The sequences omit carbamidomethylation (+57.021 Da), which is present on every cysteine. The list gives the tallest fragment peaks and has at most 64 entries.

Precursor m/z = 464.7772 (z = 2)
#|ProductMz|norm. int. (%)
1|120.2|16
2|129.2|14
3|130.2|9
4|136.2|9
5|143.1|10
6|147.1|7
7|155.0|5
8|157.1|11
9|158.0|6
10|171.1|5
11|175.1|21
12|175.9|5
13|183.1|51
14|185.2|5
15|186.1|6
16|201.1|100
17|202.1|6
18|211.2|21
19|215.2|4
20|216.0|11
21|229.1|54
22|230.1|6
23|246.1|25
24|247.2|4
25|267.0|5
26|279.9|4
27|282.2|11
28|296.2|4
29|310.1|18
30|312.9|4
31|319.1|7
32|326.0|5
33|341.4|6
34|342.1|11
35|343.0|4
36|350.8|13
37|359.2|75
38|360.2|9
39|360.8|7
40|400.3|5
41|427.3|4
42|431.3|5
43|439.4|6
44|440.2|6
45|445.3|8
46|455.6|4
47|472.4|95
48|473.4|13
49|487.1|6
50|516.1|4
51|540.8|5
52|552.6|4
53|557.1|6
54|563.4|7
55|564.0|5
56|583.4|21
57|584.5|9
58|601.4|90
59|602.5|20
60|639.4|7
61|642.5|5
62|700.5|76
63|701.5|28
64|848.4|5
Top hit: EVVEILAR (very strong, 99%)
Mods: none | Calculated mass: 927.5389 Da | Mass error: +1.0 ppm | Matched intensity: 68% | Backbone bonds with an ion: 7 of 7
Annotated peaks: y1 (175.1); y2 (246.1); y3 (359.2); y4 (472.4); y5 (601.4); y6 (700.5); y6^2 (350.8); y7^2 (400.3); b2 (229.1); y1-18 (157.1); y5-18 (583.4); b2-18 (211.2); b3-18 (310.1); a2 (201.1); y3+i (360.2); y4+i (473.4); y5-18+i (584.5); y5+i (602.5); y6+i (701.5)

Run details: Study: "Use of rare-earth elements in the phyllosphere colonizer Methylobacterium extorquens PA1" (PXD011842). Source species: Methylorubrum extorquens PA1. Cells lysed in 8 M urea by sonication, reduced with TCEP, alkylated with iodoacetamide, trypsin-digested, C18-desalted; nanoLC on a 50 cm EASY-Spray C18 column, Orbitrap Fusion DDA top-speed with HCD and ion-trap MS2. Recorded for this sample: strain: PA1; material: bacterial cells. The proteins were cleaved with trypsin. MS instrument: Orbitrap Fusion | fragmentation: HCD. MS2 resolution: low (0.5 m/z tolerance).